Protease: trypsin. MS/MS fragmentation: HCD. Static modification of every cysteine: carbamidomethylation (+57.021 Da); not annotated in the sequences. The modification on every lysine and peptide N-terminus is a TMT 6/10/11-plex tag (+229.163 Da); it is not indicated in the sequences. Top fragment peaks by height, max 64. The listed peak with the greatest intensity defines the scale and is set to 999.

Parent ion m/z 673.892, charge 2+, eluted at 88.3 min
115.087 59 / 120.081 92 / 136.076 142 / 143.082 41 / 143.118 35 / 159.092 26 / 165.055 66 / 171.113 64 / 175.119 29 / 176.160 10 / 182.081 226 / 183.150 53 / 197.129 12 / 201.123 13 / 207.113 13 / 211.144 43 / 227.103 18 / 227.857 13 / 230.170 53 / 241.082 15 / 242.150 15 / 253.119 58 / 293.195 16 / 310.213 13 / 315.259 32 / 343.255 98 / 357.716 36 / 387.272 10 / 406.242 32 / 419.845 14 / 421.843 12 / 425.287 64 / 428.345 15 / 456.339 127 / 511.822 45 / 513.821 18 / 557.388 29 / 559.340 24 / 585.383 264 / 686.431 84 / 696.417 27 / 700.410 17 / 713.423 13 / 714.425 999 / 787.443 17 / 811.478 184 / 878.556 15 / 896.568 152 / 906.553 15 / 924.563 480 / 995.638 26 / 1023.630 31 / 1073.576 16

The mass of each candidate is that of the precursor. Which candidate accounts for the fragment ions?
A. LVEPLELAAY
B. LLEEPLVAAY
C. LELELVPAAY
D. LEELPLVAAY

Option B. Ion matches (b and y): 4 for A, 9 for B, 6 for C and 7 for D.

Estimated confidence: 99%
Annotation: 115.087 is AA-CO internal | 136.076 is immonium Y | 143.082 is AA internal | 143.118 is VA-CO internal | 171.113 is VA internal | 182.081 is y1 | 183.150 is PL-CO internal | 211.144 is PL internal | 227.103 is EP internal | 230.170 is tag ion | 242.150 is VAA internal | 253.119 is y2 | 310.213 is PLV internal | 315.259 is a1 | 343.255 is b1 | 428.345 is a2 | 456.339 is b2 | 557.388 is a3 | 585.383 is b3 | 686.431 is a4 | 696.417 is b4-H2O | 714.425 is b4 | 811.478 is b5 | 896.568 is a6 | 906.553 is b6-H2O | 924.563 is b6 | 995.638 is a7 | 1023.630 is b7